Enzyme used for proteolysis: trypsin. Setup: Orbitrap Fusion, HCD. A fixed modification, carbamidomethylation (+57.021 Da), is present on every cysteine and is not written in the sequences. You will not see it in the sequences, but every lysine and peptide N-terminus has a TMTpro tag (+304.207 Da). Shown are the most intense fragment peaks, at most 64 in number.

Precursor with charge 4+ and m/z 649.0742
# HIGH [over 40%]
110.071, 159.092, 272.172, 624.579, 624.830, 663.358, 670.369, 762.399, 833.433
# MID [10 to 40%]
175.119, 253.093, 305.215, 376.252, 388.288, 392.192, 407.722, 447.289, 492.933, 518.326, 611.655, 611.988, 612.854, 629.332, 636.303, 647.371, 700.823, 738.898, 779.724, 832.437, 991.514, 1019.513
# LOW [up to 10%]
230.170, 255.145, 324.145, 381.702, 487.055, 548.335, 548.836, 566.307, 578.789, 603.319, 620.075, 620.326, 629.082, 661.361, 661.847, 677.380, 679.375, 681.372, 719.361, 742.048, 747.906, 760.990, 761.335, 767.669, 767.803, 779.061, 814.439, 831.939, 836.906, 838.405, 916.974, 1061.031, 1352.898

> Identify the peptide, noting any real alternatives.
AAAEDAWHDEKPPQS[Phospho]PR
Certainty: near certain, 99%
Could also be: n/a

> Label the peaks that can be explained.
{"110.071": "immonium H", "159.092": "immonium W", "175.119": "y1", "253.093": "int(HD)", "255.145": "y2-NH3", "272.172": "y2", "305.215": "tag ion", "324.145": "int(WH)", "376.252": "b1", "447.289": "b2", "518.326": "b3", "548.335": "y7-H3PO4(2+)", "548.836": "y7-H3PO4(2+)+i", "566.307": "y5-H3PO4", "578.789": "b8(2+)", "611.655": "b11(3+)", "611.988": "b11(3+)+i", "612.854": "y8-H3PO4(2+)", "624.579": "precursor-H3PO4(4+)", "624.830": "precursor-H3PO4(4+)+i", "636.303": "b9(2+)", "647.371": "b4", "661.847": "y8(2+)", "663.358": "y6-H3PO4", "670.369": "y9-H3PO4(2+)", "677.380": "int(DEK)", "700.823": "b10(2+)", "719.361": "y9(2+)", "738.898": "y10-H3PO4(2+)", "761.335": "y6", "762.399": "b5", "814.439": "int(HDEK)", "831.939": "y11-H3PO4(2+)", "832.437": "y11-H3PO4(2+)+i", "833.433": "b6", "916.974": "b11(2+)", "991.514": "a7", "1019.513": "b7"}